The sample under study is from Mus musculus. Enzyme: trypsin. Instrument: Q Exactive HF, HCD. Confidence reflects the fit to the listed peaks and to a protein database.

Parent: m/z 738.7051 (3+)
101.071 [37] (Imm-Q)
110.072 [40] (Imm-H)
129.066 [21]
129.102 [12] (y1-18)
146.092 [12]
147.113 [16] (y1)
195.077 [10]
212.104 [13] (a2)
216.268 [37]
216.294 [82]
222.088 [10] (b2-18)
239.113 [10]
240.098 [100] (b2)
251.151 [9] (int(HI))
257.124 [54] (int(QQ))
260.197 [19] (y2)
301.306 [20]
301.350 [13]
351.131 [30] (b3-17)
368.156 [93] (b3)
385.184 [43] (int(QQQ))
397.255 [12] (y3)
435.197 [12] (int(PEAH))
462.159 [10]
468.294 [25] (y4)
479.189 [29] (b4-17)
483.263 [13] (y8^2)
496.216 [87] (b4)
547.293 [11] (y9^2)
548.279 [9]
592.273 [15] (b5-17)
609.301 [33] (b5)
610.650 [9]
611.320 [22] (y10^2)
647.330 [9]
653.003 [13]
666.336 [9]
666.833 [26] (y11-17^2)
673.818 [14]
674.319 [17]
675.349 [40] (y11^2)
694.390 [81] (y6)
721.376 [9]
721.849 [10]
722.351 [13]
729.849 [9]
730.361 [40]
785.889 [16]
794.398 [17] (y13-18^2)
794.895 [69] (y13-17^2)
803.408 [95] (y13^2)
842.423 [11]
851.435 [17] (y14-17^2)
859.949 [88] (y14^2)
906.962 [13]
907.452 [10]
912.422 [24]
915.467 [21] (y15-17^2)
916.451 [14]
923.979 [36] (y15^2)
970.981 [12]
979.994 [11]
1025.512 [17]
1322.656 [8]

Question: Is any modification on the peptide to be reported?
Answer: Yes. Modification entry: cyclisation to pyroglutamate on the N-terminus.

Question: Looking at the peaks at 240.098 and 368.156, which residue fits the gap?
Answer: The peaks are 128.058 apart, matching glutamine (Q) with residue mass 128.059.

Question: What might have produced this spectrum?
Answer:
* [Gln->pyro-Glu]-QQQQLQQQQQRDPEAHIK (0.99)

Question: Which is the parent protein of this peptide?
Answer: Misshapen-like kinase 1 (Mink1, Q9JM52), residues 371 to 388.